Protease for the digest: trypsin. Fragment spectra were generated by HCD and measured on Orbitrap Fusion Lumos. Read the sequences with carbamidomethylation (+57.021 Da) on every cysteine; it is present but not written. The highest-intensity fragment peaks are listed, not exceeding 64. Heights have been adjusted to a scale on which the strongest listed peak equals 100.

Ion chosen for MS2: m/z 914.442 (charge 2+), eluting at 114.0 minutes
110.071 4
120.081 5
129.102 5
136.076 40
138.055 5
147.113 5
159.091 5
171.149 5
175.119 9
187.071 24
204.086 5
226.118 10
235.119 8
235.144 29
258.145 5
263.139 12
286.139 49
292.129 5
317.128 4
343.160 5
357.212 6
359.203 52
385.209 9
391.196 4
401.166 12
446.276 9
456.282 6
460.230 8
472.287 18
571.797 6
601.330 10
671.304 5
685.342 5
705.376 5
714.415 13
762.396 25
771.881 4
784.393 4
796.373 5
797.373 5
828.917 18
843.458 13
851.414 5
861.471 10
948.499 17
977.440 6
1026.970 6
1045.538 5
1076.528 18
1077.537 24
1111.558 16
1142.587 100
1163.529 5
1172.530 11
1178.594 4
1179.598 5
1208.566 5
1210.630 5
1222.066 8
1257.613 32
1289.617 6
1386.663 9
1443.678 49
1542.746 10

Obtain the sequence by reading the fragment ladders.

Neutral precursor mass: 1826.869 Da, from m/z 914.442 at charge 2+.

y ladder, starting at 19.018 for water plus a proton, read from the C-terminus:
y1 175.119: +156.101 = R
y3 359.203: +184.084 = a gap that may be P + S (this step gives no order)
y4 472.287: +113.084 = L/I
y5 601.330: +129.043 = E
y6 714.415: +113.085 = L/I
y7 843.458: +129.043 = E
y9 1045.538: +202.080 = a gap that may be A + M, or T + T (this step gives no order)
y10 1142.587: +97.049 = P
y11 1257.613: +115.026 = D
y12 1386.663: +129.050 = E
y13 1443.678: +57.015 = G
y14 1542.746: +99.068 = V
From the end of the y ladder to the whole peptide (MH+): 285.13 = a gap that may be E + R, or V + W (this step gives no order)

b series, read from the N-terminus, starting from a proton (1.007):
b ion 187.071: +186.064 = a gap that may be W, or A + D, or E + G (this step gives no order)
b ion 286.139: +99.068 = V
b ion 385.209: +99.070 = V

So far the sequence reads <186.064>VVGEDP<202.080>ELEL<184.084>R, with masses in place of the unread parts. Any L could be I.

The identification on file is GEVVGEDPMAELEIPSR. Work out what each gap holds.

GE weighs 186.064, for the gap of 186.064.
MA weighs 202.078, for the gap of 202.080.
PS weighs 184.085, for the gap of 184.084.
The peptide's calculated mass is 1826.872 Da.

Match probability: 99%
Fragment assignments: 175.12 y1 +R | 359.20 y3 +PS | 472.29 y4 +I | 601.33 y5 +E | 714.42 y6 +L | 843.46 y7 +E | 1045.54 y9 +MA | 1142.59 y10 +P | 571.80 y10(2+) | 1257.61 y11 +D | 1386.66 y12 +E | 1443.68 y13 +G | 1542.75 y14 +V | 771.88 y14(2+) | 187.07 b2 +GE | 286.14 b3 +V | 385.21 b4 +V | 258.15 a3 | 357.21 a4 | 401.17 int(VGED) | 671.30 int(PMAELE)